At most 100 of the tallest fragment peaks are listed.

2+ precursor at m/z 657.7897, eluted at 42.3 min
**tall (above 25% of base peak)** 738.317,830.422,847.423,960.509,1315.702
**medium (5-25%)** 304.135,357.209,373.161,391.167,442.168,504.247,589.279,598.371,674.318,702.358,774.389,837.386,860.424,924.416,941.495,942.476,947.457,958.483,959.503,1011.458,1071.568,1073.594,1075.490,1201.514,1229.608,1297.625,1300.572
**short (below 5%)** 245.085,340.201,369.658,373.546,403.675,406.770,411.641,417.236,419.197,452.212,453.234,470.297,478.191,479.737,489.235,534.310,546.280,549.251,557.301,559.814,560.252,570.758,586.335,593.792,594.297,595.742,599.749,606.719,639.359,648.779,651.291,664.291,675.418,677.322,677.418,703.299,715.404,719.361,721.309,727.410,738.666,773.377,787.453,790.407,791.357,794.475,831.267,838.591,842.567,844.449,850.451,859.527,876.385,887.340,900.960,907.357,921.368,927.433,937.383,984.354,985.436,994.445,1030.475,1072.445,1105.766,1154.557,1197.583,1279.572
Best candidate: [+27.9949]-GAFSSVSM[+15.9949]SGGAGR - very weak
Measured neutral mass: 1313.565 Da
Fragment matches:
738.317: y8
924.416: y10
674.318: y8-CH4SO
1011.458: y11
860.424: y10-CH4SO
837.386: y9
947.457: y11-CH4SO
504.247: y6
304.135: b3
391.167: b4
648.779: p-H2O^2
994.445: y11-NH3
369.658: y8^2
651.291: y7
419.197: y9^2
664.291: b7
570.758: y12-H2O^2
937.383: b10-H2O
478.191: b5

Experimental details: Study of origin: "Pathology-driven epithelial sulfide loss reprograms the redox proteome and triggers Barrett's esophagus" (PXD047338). The biological material was derived from Homo sapiens. Conditions of this sample: material: esophageal biopsy. The digesting enzyme was trypsin. The instrument used was timsTOF Pro 2.